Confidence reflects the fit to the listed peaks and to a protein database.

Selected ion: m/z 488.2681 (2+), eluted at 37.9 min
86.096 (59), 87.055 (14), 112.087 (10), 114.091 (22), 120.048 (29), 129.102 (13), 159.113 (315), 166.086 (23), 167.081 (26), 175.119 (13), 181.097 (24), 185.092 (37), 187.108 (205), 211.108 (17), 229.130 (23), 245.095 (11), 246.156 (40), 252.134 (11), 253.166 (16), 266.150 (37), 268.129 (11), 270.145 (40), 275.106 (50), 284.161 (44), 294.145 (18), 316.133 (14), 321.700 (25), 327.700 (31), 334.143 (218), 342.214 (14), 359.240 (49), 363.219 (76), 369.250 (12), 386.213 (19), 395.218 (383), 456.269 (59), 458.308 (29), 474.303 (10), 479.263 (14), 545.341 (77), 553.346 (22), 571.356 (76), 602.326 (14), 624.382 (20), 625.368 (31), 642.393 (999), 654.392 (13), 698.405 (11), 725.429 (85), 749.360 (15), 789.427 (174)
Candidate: SVM(ox)PSVIRA, probability 99%
Modifications: oxidation on M3
Error: -0.3 ppm
Explained intensity: 88%
Backbone bonds with an ion: 6 of 8
Species: Homo sapiens
Observed mass: 974.522 Da
Residues the ladder does not order: S1-V2, R8-A9
Annotation: 86.096 -> imm L/I, 112.087 -> imm R-NH3, 159.113 -> a2, 167.081 -> PS-H2O internal, 185.092 -> PS internal, 187.108 -> b2, 229.130 -> y2-NH3, 245.095 -> M(ox)P internal, 246.156 -> y2, 266.150 -> PSV-H2O internal, 270.145 -> b3-CH4SO, 284.161 -> PSV internal, 316.133 -> b3-H2O, 321.700 -> y6^2, 334.143 -> b3, 342.214 -> y3-NH3, 359.240 -> y3, 363.219 -> y7-CH4SO^2, 386.213 -> y7-H2O^2, 395.218 -> y7^2, 456.269 -> precursor-CH4SO^2, 458.308 -> y4, 479.263 -> precursor-H2O^2, 545.341 -> y5, 553.346 -> PSVIR internal, 624.382 -> y6-H2O, 625.368 -> y6-NH3, 642.393 -> y6, 725.429 -> y7-CH4SO, 789.427 -> y7

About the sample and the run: The sample originates from Homo sapiens. Conditions of this sample: run type: fraction series; strain: SK-N-MC expressing HLA-A*02:01; material: cells; health: Ewing sarcoma; treatment: interferon gamma; dose: 100 IU/mL; time: 24 h; extract: HLA class I peptides (bb7.2 immunoprecipitation); fraction: 8. No digest: the peptides were measured without adding a protease. Instrument: Orbitrap Fusion, HCD.